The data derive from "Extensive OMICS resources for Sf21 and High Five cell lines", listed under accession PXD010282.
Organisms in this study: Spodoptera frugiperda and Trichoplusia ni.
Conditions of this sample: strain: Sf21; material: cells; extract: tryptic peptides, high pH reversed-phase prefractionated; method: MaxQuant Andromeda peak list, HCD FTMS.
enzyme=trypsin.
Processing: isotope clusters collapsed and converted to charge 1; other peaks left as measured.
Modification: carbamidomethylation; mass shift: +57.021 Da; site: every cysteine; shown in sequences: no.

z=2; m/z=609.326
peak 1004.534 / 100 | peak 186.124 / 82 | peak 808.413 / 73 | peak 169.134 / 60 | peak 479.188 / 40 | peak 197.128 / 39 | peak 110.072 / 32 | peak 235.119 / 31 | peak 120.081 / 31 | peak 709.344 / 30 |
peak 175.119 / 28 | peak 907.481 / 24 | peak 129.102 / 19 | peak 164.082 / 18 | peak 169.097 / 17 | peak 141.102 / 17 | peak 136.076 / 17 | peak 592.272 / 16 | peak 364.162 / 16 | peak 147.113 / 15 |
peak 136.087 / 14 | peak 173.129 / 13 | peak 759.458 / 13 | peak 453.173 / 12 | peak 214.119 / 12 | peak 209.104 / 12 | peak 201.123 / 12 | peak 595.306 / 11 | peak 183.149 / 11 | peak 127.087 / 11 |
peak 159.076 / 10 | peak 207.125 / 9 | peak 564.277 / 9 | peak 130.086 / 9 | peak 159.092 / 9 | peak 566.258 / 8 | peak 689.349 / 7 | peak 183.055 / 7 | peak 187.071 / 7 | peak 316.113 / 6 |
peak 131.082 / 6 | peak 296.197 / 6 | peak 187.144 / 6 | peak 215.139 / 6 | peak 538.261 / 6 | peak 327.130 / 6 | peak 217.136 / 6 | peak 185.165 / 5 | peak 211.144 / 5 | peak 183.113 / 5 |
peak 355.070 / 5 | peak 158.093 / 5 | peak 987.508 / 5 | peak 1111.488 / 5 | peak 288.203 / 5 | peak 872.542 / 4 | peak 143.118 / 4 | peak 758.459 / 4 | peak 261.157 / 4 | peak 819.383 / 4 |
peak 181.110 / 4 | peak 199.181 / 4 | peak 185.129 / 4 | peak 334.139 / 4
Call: NVPVVNCFLR (near certain)
Modifications: only the fixed ones
Elemental formula: C54H88N16O14S
Calculated monoisotopic mass: 1216.6387 Da
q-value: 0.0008
Observed mass: 1216.637 Da
Peaks accounted for: imm. F (120.081); y1-NH3 (158.093); y1 (175.119); a2 (186.124); b2 (214.119); y2 (288.203); VPV internal (296.197); y4 (595.306); y5 (709.344); y6 (808.413); y7 (907.481); y8-NH3 (987.508); y8 (1004.534)